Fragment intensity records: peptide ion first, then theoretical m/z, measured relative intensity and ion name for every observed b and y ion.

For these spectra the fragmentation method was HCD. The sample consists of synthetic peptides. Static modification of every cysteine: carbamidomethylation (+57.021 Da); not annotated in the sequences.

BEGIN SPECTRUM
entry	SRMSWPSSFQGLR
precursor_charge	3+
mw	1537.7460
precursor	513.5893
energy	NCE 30
# mz,intensity,label
175.119,110,y1
244.140,10,b2
288.203,20,y2
324.650,70,b5^2
345.224,230,y3
373.176,80,b6^2
375.181,40,b3
416.692,20,b7^2
446.238,240,y8^2
462.213,310,b4
473.283,350,y4
620.352,200,y5
648.292,1000,b5
707.383,440,y6
794.416,470,y7
832.377,80,b7
891.468,200,y8
919.409,70,b8
END SPECTRUM

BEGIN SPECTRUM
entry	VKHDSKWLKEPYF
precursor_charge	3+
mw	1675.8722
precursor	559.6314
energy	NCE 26
# mz,intensity,label
166.086,1000,y1
228.171,143,b2
329.150,71,y2
348.195,107,b6^2
426.202,107,y3
441.235,143,b7^2
480.257,143,b4
491.755,36,y7^2
497.777,71,b8^2
599.319,179,y9^2
626.346,107,b10^2
674.872,71,b11^2
695.383,71,b6
725.362,500,y11^2
756.404,500,b12^2
789.409,71,y12^2
796.424,71,y6
982.503,36,y7
END SPECTRUM

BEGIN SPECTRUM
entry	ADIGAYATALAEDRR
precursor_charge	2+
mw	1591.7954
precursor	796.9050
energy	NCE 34
# mz,intensity,label
175.119,310,y1
187.071,40,b2
300.155,30,b3
331.220,530,y2
357.177,180,b4
415.728,20,y7^2
428.214,150,b5
446.247,50,y3
466.251,40,y8^2
501.770,50,y9^2
575.290,20,y4
583.302,100,y10^2
591.277,60,b6
618.820,70,y11^2
646.327,30,y5
647.331,160,y12^2
662.314,40,b7
703.873,1000,y13^2
759.411,30,y6
761.386,40,y14^2
763.362,20,b8
830.448,40,y7
834.399,20,b9
931.496,50,y8
947.483,10,b10
1002.533,60,y9
1165.596,40,y10
1236.633,10,y11
1293.655,20,y12
1418.691,20,b14
END SPECTRUM

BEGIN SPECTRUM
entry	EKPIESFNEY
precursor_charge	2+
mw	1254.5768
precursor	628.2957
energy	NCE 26
# mz,intensity,label
182.081,1000,y1
258.145,103,b2
311.124,113,y2
425.167,144,y3
468.282,186,b4
473.237,41,b8^2
537.759,155,b9^2
572.235,21,y4
597.324,196,b5
659.267,62,y5
684.356,82,b6
788.310,62,y6
831.425,165,b7
945.468,371,b8
998.447,351,y8
1074.510,443,b9
END SPECTRUM

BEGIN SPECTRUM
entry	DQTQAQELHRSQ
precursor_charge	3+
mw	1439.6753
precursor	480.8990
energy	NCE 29
# mz,intensity,label
147.076,30,y1
234.108,50,y2
244.093,530,b2
264.138,60,y4^2
320.680,100,y5^2
345.140,60,b3
385.201,110,y6^2
390.210,150,y3
449.230,150,y7^2
484.749,520,y8^2
527.268,230,y4
548.778,260,y9^2
599.302,1000,y10^2
640.353,90,y5
769.395,70,y6
897.454,40,y7
968.491,80,y8
END SPECTRUM

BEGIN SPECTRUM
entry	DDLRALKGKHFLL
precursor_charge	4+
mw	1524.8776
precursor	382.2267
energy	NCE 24
# mz,intensity,label
132.102,400,y1
231.061,140,b2
245.186,70,y2
250.627,30,b4^2
357.719,40,y6^2
378.884,30,b10^3
394.921,140,y10^3
421.766,50,y7^2
427.907,210,b11^3
432.615,1000,y11^3
465.602,740,b12^3
470.958,730,y12^3
478.308,30,y8^2
499.293,20,b9^2
513.827,70,y9^2
529.313,30,y4
567.823,50,b10^2
571.283,30,b5
641.357,70,b11^2
684.367,30,b6
714.430,30,y6
END SPECTRUM

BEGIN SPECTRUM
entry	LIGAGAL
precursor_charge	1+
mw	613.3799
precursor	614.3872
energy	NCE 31
# mz,intensity,label
132.102,241,y1
203.139,193,y2
227.175,374,b2
260.160,108,y3
284.197,1000,b3
331.198,157,y4
355.234,205,b4
388.219,337,y5
483.293,301,b6
501.303,145,y6
END SPECTRUM

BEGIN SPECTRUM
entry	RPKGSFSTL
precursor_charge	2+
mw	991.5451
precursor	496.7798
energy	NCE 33
# mz,intensity,label
132.102,510,y1
233.150,1000,y2
254.161,300,b2
263.658,10,b5^2
320.182,70,y3
337.193,130,b6^2
370.203,20,y7^2
380.709,150,b7^2
382.256,130,b3
431.233,310,b8^2
439.278,90,b4
467.250,30,y4
526.310,220,b5
673.378,770,b6
739.398,50,y7
760.410,720,b7
836.451,30,y8
861.458,320,b8
END SPECTRUM

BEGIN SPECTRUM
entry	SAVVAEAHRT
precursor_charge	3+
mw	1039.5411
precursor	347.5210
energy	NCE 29
# mz,intensity,label
120.066,30,y1
159.076,280,b2
207.116,40,y3^2
242.635,80,y4^2
258.145,40,b3
276.167,90,y2
307.156,60,y5^2
342.675,340,y6^2
392.209,250,y7^2
413.226,170,y3
441.743,30,y8^2
484.263,430,y4
613.305,410,y5
684.342,1000,y6
783.411,240,y7
END SPECTRUM

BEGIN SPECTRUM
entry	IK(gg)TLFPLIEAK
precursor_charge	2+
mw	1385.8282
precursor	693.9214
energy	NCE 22
# mz,intensity,label
147.113,40,y1
218.150,130,y2
347.193,110,y3
356.229,560,b2
457.277,190,b3
460.277,30,y4
520.829,30,b8^2
570.361,140,b4
585.350,50,b9^2
620.869,20,b10^2
637.379,370,y10^2
670.413,410,y6
717.429,270,b5
814.482,20,b6
817.482,240,y7
927.566,40,b7
930.566,220,y8
1031.614,1000,y9
1040.650,90,b8
1169.693,100,b9
1240.730,40,b10
END SPECTRUM